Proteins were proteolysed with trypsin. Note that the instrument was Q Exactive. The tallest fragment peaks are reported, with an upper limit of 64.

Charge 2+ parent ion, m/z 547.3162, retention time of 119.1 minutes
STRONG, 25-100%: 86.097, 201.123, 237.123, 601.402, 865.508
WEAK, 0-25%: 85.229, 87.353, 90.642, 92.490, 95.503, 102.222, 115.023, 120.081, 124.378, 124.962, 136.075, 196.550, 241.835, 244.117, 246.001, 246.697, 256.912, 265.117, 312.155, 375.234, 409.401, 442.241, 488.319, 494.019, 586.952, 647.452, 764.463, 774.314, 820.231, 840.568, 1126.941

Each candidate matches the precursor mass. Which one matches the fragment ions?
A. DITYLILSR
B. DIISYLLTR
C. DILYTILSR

A, peptide DITYLILSR.

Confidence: secure
Peak annotations:
m/z 375.234: y3
m/z 488.319: y4
m/z 601.402: y5
m/z 764.463: y6
m/z 865.508: y7
m/z 312.155: b3-H2O
m/z 201.123: a2
m/z 237.123: int TY-CO
m/z 265.117: int TY
m/z 86.097: L/I immonium
m/z 136.075: Y immonium